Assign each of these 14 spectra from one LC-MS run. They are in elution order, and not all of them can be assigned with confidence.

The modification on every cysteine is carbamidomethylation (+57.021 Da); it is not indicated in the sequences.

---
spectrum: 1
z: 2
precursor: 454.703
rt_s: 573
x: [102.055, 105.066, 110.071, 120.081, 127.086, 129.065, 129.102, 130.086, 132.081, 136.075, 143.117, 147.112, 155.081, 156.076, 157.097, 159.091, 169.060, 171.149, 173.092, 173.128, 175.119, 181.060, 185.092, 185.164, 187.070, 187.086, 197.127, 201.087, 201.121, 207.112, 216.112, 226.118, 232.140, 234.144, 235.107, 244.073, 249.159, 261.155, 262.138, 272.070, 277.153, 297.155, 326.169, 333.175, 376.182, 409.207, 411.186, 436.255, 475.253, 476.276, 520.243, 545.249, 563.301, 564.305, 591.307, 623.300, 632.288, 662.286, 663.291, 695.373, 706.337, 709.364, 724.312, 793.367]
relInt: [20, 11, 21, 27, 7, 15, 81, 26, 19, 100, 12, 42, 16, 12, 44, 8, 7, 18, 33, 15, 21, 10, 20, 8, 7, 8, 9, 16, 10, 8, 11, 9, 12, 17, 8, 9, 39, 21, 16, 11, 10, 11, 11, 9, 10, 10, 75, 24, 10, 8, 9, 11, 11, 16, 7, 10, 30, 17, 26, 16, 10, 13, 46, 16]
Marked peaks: 147.11 = y(1), 262.14 = y(2), 409.21 = y(3), 724.31 = y(6), 411.19 = y(7)++, 185.09 = b(2), 129.10 = y(1)-H2O, 130.09 = y(1)-NH3, 520.24 = y(4)-H2O, 157.10 = a(2), 102.06 = imm E, 120.08 = imm F
Likeliest peptide: SPGEEFDK (99%)
Chemical formula: C39H57N9O16 | Monoisotopic mass: 907.3923 Da | Cleavages seen: 5 of 7

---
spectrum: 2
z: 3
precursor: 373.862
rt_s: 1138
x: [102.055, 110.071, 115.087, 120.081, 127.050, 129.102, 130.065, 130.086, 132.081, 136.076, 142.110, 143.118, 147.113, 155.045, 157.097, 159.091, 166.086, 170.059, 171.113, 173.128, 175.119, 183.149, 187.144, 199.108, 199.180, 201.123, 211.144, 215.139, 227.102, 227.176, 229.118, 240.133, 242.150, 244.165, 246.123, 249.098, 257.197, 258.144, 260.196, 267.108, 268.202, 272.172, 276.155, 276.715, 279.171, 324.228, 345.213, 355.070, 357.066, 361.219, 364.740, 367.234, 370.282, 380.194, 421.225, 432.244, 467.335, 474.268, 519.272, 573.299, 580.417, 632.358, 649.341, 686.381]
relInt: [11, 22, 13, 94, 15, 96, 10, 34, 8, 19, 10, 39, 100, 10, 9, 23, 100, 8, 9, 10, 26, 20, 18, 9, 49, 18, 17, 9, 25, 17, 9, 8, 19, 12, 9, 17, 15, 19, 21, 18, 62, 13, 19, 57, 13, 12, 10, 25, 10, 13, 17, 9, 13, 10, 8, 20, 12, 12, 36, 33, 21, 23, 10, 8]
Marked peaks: 147.11 = y(1), 421.23 = y(3), 649.34 = y(5), 129.10 = y(1)-H2O, 130.09 = y(1)-NH3, 155.05 = b(2)-NH3, 110.07 = imm H, 159.09 = imm W
Likeliest peptide: GNWLDIHHK (50%); TTLHDLYEK (5%)

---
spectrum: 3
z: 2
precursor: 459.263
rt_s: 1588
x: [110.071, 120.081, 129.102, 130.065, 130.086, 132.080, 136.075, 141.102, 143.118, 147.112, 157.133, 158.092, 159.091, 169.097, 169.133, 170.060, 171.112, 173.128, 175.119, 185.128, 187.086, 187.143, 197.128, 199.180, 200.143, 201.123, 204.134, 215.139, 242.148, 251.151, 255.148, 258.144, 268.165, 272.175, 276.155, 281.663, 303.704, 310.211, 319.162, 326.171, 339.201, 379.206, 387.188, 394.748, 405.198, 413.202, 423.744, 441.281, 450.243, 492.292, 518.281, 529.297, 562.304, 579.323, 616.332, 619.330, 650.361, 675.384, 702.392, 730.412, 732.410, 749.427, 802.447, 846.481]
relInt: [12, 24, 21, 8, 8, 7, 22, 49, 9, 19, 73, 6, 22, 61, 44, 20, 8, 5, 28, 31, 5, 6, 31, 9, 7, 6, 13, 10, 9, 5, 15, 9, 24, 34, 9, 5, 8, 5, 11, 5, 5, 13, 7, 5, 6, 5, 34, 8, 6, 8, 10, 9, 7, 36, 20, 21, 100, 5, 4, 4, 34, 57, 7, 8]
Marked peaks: 175.12 = y(1), 379.21 = y(3), 492.29 = y(4), 579.32 = y(5), 650.36 = y(6), 749.43 = y(7), 846.48 = y(8), 423.74 = y(8)++, 169.10 = b(2), 268.17 = b(3), 339.20 = b(4), 158.09 = y(1)-NH3, 141.10 = a(2), 143.12 = internal VA-CO, 169.13 = internal PV-CO, 171.11 = internal VA, 173.13 = internal SL-CO, 197.13 = internal PV, 201.12 = internal SL, 258.14 = internal VAS, 120.08 = imm F
Likeliest peptide: APVASLGFR (99%)
Chemical formula: C42H68N12O11 | Monoisotopic mass: 916.5131 Da | Cleavages seen: 7 of 8

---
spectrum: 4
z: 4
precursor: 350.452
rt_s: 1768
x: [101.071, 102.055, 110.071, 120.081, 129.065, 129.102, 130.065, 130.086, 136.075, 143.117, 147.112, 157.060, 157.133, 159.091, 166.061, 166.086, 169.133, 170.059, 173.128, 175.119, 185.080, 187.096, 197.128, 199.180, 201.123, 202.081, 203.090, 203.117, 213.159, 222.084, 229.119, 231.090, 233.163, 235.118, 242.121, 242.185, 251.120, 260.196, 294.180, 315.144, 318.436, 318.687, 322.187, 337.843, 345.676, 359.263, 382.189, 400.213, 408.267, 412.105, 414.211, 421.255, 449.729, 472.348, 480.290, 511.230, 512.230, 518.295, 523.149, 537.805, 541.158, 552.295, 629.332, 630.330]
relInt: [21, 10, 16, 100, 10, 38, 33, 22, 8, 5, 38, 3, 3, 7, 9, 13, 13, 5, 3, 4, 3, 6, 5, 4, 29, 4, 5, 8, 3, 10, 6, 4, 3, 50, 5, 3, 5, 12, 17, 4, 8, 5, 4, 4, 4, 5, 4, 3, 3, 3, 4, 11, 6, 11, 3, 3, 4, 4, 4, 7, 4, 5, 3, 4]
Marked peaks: 147.11 = y(1), 260.20 = y(2), 480.29 = y(9)++, 537.81 = y(10)++, 318.44 = y(12)++++, 129.07 = b(2), 129.10 = y(1)-H2O, 130.09 = y(1)-NH3, 242.19 = y(2)-H2O, 101.07 = a(2), 110.07 = imm H, 318.69 = y(12)++++ 13C
Likeliest peptide: GAPVDAGHLHALLK (90%)
Chemical formula: C63H103N19O17 | Monoisotopic mass: 1397.7779 Da | Cleavages seen: 5 of 13

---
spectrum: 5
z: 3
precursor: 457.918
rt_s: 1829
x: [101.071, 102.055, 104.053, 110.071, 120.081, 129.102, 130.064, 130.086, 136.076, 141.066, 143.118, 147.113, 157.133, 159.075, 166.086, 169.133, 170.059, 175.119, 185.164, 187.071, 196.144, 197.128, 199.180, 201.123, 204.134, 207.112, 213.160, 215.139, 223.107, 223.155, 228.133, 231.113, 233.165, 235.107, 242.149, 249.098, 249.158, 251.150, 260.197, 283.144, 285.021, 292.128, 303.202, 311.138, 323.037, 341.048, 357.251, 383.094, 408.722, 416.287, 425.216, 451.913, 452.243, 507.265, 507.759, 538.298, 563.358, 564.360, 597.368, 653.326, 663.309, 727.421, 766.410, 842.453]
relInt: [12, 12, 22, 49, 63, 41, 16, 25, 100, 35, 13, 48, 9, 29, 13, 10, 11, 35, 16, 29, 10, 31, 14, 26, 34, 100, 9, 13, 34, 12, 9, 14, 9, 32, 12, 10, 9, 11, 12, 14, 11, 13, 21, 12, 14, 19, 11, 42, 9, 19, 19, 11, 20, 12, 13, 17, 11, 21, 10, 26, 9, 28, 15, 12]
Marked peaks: 175.12 = y(1), 425.22 = y(3), 538.30 = y(4), 653.33 = y(5), 766.41 = y(6), 452.24 = y(7)++, 242.15 = b(2), 507.27 = y(8)-H2O++, 507.76 = y(8)-NH3++, 408.72 = b(7)-H2O++, 101.07 = a(1), 451.91 = p-H2O+++, 110.07 = imm H, 136.08 = imm Y
Likeliest peptide: QLVQHLDLSYR (99%)
Chemical formula: C61H98N18O18 | Monoisotopic mass: 1370.7306 Da | Cleavages seen: 7 of 10

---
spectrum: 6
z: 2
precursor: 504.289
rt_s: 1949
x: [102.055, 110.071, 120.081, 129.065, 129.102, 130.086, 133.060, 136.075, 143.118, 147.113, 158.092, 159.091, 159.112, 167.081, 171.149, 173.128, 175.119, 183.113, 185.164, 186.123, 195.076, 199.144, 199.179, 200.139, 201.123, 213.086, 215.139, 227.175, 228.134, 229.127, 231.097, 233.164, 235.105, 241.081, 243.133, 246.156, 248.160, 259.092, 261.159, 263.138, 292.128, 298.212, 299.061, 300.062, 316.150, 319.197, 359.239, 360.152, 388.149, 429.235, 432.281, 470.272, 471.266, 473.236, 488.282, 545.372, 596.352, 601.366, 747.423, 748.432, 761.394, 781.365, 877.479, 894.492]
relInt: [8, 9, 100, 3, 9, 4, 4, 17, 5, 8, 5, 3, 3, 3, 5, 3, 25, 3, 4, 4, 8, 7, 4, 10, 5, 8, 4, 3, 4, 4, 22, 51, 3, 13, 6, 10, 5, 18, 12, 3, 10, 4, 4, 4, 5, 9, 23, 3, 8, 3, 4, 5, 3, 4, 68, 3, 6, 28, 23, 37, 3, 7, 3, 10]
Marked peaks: 147.11 = y(1), 248.16 = y(2), 319.20 = y(3), 432.28 = y(4), 747.42 = y(7), 894.49 = y(8), 261.16 = b(2), 129.10 = y(1)-H2O, 130.09 = y(1)-NH3, 233.16 = a(2), 298.21 = internal IIA, 316.15 = internal SDI, 429.24 = internal SDII, 120.08 = imm F
Likeliest peptide: IFSDIIATK (90%)
Chemical formula: C47H78N10O14 | Monoisotopic mass: 1006.5699 Da | Cleavages seen: 6 of 8

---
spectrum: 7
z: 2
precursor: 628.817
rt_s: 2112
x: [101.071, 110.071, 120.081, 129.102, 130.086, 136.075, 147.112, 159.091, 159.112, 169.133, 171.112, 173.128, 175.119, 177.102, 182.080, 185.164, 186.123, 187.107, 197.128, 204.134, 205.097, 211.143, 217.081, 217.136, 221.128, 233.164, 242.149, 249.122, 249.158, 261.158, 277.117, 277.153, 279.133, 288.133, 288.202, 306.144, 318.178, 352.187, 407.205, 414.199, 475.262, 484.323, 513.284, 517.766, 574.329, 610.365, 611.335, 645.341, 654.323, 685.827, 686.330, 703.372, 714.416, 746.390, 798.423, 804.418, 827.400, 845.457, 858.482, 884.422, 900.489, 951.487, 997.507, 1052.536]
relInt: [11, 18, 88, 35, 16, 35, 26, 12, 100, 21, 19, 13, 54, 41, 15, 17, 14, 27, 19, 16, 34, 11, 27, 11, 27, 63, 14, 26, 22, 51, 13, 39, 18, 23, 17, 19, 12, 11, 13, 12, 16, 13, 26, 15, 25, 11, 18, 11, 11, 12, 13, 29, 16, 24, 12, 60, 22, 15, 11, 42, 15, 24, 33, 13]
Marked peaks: 175.12 = y(1), 475.26 = y(4), 574.33 = y(5), 703.37 = y(6), 352.19 = y(6)++, 804.42 = y(7), 951.49 = y(8), 1052.54 = y(9), 205.10 = b(2), 306.14 = b(3), 517.77 = y(9)-H2O++, 288.13 = b(3)-H2O, 177.10 = a(2), 120.08 = imm F
Likeliest peptide: GFTFTEVNSVR (99%)
Chemical formula: C56H85N15O18 | Monoisotopic mass: 1255.6197 Da | Cleavages seen: 7 of 10

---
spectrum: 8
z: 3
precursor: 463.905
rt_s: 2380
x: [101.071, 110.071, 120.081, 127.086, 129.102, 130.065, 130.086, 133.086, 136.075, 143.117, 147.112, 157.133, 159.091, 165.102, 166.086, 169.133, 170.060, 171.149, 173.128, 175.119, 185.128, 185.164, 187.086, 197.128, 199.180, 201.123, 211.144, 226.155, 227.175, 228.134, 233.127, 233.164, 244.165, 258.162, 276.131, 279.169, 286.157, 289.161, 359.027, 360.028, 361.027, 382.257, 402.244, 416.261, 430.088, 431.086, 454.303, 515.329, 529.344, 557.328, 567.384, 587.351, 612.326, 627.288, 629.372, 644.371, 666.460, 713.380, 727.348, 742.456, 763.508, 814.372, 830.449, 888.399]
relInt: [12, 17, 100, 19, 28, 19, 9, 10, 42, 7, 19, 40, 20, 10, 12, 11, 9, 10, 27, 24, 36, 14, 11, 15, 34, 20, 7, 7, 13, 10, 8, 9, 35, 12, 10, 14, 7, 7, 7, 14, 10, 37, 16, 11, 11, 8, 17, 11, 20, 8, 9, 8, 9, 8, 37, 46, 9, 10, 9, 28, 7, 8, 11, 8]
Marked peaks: 147.11 = y(1), 244.17 = y(2), 627.29 = y(5), 888.40 = y(7), 227.18 = b(2), 129.10 = y(1)-H2O, 130.09 = y(1)-NH3, 226.16 = y(2)-H2O, 199.18 = a(2), 101.07 = imm Q, 110.07 = imm H, 120.08 = imm F
Likeliest peptide: ILFQNFDMHPK (99%)
Chemical formula: C65H96N16O16S | Monoisotopic mass: 1388.6911 Da | Cleavages seen: 5 of 10

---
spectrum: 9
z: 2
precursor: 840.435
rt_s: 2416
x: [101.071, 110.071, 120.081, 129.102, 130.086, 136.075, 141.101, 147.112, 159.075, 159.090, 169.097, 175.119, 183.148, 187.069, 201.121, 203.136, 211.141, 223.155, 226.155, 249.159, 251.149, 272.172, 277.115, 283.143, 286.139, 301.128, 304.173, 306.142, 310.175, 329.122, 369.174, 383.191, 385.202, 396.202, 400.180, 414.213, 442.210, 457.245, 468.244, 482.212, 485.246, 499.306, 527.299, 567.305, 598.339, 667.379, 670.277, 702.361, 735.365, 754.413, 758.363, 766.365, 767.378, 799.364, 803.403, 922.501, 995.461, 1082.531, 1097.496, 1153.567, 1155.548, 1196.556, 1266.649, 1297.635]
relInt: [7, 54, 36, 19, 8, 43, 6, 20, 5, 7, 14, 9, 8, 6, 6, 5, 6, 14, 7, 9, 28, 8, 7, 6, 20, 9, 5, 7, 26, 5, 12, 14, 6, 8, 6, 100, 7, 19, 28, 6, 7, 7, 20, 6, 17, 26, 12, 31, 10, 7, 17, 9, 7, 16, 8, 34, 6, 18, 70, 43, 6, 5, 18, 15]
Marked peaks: 147.11 = y(1), 310.18 = y(2), 457.25 = y(3), 667.38 = y(5), 754.41 = y(6), 922.50 = y(8), 1082.53 = y(9), 1153.57 = y(10), 1266.65 = y(11), 702.36 = y(12)++, 414.21 = b(3), 527.30 = b(4), 598.34 = b(5), 758.36 = b(6), 767.38 = b(13)++, 129.10 = y(1)-H2O, 130.09 = y(1)-NH3, 396.20 = b(3)-H2O, 249.16 = a(2), 141.10 = internal PA-CO, 159.08 = internal AS, 169.10 = internal PA, 183.15 = internal PI-CO, 211.14 = internal PI, 223.16 = internal HL-CO, 251.15 = internal HL, 301.13 = internal YH, 442.21 = internal LACP, 485.25 = internal YHLA, 110.07 = imm H, 120.08 = imm F, 136.08 = imm Y
Likeliest peptide: IYHLACPASPIFYK (99%)
Chemical formula: C81H118N18O19S | Monoisotopic mass: 1678.8541 Da | Cleavages seen: 10 of 13

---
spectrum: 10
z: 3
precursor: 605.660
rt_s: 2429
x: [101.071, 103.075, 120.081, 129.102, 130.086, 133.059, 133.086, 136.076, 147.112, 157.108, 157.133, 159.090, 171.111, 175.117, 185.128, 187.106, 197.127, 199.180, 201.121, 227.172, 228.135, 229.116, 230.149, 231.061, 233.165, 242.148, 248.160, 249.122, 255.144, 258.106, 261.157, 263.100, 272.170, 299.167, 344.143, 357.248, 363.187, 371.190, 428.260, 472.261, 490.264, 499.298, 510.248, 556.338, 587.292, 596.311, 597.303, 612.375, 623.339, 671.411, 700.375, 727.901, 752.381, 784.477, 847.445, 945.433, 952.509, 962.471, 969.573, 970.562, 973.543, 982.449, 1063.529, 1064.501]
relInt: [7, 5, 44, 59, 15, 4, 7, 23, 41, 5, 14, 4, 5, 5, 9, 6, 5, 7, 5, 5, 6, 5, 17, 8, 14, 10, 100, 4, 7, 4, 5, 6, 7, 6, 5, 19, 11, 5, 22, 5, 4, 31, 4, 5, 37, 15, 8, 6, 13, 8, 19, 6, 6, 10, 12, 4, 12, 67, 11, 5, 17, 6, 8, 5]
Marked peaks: 175.12 = y(1), 272.17 = y(2), 428.26 = y(4), 499.30 = y(5), 612.38 = y(6), 973.54 = y(9), 231.06 = b(2), 344.14 = b(3), 157.11 = y(1)-H2O, 255.14 = y(2)-NH3, 727.90 = y(13)-NH3++, 101.07 = imm Q, 136.08 = imm Y
Likeliest peptide: DDIQELKPTYLAGVPR (99%)
Chemical formula: C81H131N21O26 | Monoisotopic mass: 1813.9574 Da | Cleavages seen: 8 of 15

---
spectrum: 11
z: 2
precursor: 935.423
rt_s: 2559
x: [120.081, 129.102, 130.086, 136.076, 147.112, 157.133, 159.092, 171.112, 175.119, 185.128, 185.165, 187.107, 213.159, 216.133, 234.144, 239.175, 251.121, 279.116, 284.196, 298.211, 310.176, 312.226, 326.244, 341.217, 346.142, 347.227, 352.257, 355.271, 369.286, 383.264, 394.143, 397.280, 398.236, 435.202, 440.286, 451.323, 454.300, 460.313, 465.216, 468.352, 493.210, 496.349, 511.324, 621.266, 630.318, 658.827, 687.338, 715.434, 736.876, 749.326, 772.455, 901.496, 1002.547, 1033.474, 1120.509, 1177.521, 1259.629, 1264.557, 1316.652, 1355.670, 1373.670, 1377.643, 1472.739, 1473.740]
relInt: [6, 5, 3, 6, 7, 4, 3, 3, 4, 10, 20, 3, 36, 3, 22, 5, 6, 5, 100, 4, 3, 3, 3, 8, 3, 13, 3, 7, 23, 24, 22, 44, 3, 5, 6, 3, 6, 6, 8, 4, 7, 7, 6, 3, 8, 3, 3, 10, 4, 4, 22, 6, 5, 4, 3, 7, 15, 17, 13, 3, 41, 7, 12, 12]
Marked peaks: 175.12 = y(1), 435.20 = y(3), 621.27 = y(5), 749.33 = y(6), 1033.47 = y(9), 1120.51 = y(10), 1177.52 = y(11), 1264.56 = y(12), 1377.64 = y(13), 279.12 = b(2), 394.14 = b(3), 493.21 = b(4), 251.12 = a(2), 465.22 = a(4), 120.08 = imm F
Likeliest peptide: FMDVISGSGNIQADMER (90%)
Chemical formula: C77H124N22O28S2 | Monoisotopic mass: 1868.8397 Da | Cleavages seen: 11 of 16
Probable co-eluting peptide: IVALVGGPCTEGPGTIISK (2+, m/z 935.01): 147.11 = y(1), 213.16 = b(2), 234.14 = y(2), 284.20 = b(3), 347.23 = y(3), 397.28 = b(4), 460.31 = y(4), 496.35 = b(5), 715.43 = y(7), 772.46 = y(8), 901.50 = y(9), 1002.55 = y(10), 1259.63 = y(12), 1316.65 = y(13), 1373.67 = y(14), 1472.74 = y(15)

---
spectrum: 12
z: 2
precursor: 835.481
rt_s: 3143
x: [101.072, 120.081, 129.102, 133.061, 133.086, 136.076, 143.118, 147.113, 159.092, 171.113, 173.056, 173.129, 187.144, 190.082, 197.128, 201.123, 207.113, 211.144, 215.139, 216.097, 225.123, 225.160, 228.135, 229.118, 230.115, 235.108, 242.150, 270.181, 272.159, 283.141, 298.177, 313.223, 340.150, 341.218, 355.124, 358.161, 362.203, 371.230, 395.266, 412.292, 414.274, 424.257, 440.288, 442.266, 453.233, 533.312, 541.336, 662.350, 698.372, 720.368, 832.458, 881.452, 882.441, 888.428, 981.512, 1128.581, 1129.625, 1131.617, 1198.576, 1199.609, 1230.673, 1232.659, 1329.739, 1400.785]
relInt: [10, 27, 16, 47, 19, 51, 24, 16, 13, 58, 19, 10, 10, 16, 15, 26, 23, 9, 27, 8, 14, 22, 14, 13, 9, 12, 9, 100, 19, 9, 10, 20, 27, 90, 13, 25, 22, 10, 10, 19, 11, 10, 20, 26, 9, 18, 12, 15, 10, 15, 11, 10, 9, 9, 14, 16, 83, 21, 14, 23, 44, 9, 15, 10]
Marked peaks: 147.11 = y(1), 533.31 = y(4), 662.35 = y(5), 832.46 = y(7), 1129.63 = y(10), 1230.67 = y(11), 1329.74 = y(12), 1400.79 = y(13), 171.11 = b(2), 270.18 = b(3), 341.22 = b(4), 440.29 = b(5), 541.34 = b(6), 129.10 = y(1)-H2O, 143.12 = a(2), 313.22 = a(4), 412.29 = a(5), 272.16 = internal AVT, 298.18 = internal VTP, 371.23 = internal VAVT, 159.09 = imm W
Likeliest peptide: GLVAVTPSLAVETWVK (99%)
Chemical formula: C78H128N18O22 | Monoisotopic mass: 1668.9451 Da | Cleavages seen: 9 of 15

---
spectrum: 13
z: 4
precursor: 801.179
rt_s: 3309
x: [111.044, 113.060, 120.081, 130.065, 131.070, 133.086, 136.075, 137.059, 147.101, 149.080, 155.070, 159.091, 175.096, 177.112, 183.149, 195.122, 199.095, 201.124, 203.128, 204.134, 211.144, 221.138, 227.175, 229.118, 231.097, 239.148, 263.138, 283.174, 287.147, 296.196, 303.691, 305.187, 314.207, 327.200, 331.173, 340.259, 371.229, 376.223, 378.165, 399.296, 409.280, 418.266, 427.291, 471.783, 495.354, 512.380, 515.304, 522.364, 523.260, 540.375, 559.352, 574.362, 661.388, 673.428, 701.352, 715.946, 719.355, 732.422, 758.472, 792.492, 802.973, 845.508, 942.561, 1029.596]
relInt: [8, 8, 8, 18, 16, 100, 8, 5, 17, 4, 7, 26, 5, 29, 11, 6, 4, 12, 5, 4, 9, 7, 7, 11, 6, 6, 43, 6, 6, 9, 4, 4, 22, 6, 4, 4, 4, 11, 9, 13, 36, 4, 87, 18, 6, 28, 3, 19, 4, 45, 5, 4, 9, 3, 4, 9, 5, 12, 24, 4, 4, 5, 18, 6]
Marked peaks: 204.13 = y(2), 305.19 = y(3), 418.27 = y(4), 574.36 = y(6), 661.39 = y(7), 732.42 = y(8), 845.51 = y(9), 942.56 = y(10), 471.78 = y(10)++, 1029.60 = y(11), 515.30 = y(11)++, 229.12 = b(2), 719.36 = b(6), 701.35 = b(6)-H2O, 201.12 = a(2), 120.08 = imm F, 136.08 = imm Y, 159.09 = imm W
Likeliest peptide: VETEFLPLYTNHGIGLTTWSPLASGVLTGK (90%)
Chemical formula: C148H229N35O44 | Monoisotopic mass: 3200.6758 Da | Cleavages seen: 11 of 29

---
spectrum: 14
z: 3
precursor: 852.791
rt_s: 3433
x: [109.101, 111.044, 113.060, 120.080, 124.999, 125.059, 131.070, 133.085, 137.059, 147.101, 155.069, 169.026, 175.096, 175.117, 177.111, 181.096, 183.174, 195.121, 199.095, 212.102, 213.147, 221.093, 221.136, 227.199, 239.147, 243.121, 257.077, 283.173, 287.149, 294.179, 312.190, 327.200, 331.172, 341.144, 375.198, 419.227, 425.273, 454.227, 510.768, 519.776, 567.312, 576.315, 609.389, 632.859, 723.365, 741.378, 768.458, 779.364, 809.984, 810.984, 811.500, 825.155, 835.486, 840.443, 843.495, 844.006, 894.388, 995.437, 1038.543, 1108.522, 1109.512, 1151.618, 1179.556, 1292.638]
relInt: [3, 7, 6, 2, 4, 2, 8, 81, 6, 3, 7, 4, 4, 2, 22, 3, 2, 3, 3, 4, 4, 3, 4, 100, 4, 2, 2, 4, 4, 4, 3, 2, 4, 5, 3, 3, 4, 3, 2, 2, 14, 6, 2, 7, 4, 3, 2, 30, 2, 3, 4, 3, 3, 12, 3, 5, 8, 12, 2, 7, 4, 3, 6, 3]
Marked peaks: 175.12 = y(1), 779.36 = y(6), 894.39 = y(7), 995.44 = y(8), 1108.52 = y(9), 1179.56 = y(10), 1292.64 = y(11), 212.10 = b(2), 341.14 = b(3), 454.23 = b(4), 741.38 = b(7), 840.44 = b(8), 1038.54 = b(10), 1151.62 = b(11), 723.37 = b(7)-H2O, 294.18 = internal PTL-H2O, 312.19 = internal PTL, 425.27 = internal PTLL
Likeliest peptide: NPEISSLVPTLLLALTDPNEYTR (99%)
Chemical formula: C114H186N28O38 | Monoisotopic mass: 2555.3483 Da | Cleavages seen: 14 of 22

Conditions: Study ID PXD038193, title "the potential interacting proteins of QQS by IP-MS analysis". The sample originates from Arabidopsis thaliana. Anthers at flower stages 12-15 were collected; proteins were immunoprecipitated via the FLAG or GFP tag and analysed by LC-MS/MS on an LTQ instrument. For digestion, trypsin was used. Instrument and fragmentation method: LTQ, HCD.